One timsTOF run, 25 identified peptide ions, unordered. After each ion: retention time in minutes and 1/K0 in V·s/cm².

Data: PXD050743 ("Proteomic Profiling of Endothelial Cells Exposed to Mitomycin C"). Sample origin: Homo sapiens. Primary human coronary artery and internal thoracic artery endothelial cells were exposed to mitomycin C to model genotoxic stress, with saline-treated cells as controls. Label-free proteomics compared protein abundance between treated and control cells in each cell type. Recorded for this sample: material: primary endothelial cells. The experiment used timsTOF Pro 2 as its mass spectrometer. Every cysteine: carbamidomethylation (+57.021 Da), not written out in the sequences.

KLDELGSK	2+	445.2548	8.3	0.795
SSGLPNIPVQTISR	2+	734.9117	36.9	0.982
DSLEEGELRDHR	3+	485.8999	10.3	0.739
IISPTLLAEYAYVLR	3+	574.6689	61.2	0.898
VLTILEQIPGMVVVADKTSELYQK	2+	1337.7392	61.3	1.421
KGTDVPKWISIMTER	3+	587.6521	41.6	0.877
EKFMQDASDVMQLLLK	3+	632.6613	60.2	0.882
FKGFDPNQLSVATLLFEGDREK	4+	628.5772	57.1	0.902
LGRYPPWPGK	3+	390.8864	21.5	0.708
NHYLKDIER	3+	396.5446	10.2	0.711
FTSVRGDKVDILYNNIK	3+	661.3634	29.4	0.951
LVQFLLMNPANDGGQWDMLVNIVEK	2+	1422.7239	63.3	1.412
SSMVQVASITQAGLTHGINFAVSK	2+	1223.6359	52.5	1.406
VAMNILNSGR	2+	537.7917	25.7	0.851
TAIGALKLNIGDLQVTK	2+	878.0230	48.4	1.162
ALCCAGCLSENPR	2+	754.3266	15.5	1.007
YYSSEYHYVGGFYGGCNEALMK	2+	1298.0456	35.8	1.273
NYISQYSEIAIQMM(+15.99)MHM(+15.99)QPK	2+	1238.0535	51.9	1.437
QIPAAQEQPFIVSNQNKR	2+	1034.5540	24.6	1.161
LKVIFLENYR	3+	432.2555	39.2	0.779
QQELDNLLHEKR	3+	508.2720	20.1	0.771
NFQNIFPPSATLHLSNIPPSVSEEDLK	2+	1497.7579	54.9	1.497
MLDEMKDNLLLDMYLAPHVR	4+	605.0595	56.8	0.894
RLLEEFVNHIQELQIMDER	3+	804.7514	54.8	0.950
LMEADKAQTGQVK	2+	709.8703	9.2	1.012